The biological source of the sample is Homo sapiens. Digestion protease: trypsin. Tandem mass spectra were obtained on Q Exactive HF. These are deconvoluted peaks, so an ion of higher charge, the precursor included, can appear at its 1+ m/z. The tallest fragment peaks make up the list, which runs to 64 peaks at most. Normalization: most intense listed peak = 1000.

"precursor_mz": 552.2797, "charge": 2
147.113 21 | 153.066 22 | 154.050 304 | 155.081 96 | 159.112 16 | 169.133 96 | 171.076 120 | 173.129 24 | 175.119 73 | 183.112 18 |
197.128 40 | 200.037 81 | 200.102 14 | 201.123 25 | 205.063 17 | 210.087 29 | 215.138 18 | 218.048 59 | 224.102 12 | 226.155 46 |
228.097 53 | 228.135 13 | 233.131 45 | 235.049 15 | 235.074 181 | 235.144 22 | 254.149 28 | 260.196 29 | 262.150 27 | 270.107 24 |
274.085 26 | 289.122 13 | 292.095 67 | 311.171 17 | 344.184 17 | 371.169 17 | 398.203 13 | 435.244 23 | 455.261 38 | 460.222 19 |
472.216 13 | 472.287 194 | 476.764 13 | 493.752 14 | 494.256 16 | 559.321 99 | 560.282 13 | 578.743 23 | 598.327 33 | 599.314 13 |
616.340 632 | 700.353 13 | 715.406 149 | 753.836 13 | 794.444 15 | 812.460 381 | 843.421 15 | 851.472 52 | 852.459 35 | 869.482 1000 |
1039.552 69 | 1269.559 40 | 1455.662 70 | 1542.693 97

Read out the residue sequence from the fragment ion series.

Precursor m/z 552.2797, charge 2+, neutral mass 1102.545 Da.

Reading the y ions from the C-terminus, with water plus a proton (19.018) as the start:
y1 175.119: +156.101 = R
y2 262.150: +87.031 = S
y4 472.287: +210.137 = a gap, perhaps L/I + P
y5 559.321: +87.034 = S
y6 616.340: +57.019 = G
y7 715.406: +99.066 = V
y8 812.460: +97.054 = P
y9 869.482: +57.022 = G
Interval from the last y ion to the full peptide (MH+): 234.07 = a gap, perhaps M(+15.99) + S

We read the b series from the N-terminus, starting from a proton (1.007):
b2 235.074: +234.067 = a gap, perhaps C + M, or M(+15.99) + S
b3 292.095: +57.021 = G

Combined: [234.067 Da]GPVGS[210.137 Da]SR. These steps give only the mass of each gap.

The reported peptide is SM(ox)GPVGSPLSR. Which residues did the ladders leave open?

234.067 = SM(ox) (calculated 234.067)
210.137 = PL (calculated 210.137)
Peptide mass: 1102.544 Da (calculated).

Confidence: 99%
Peaks accounted for:
GP internal: 155.081
PV-CO internal: 169.133
b2-CH4SO: 171.076
LS-CO internal: 173.129
y1: 175.119
LS-H2O internal: 183.112
PV internal: 197.128
LS internal: 201.123
M(ox)G internal: 205.063
b3-CH4SO: 228.097
b2: 235.074
GPV internal: 254.149
y2: 262.150
b3-H2O: 274.085
b3: 292.095
GPVG internal: 311.171
y9^2+: 435.244
y4-NH3: 455.261
y4: 472.287
y5: 559.321
y6-H2O: 598.327
y6-NH3: 599.314
y6: 616.340
y7: 715.406
y8-H2O: 794.444
y8: 812.460
y9-H2O: 851.472
y9-NH3: 852.459
y9: 869.482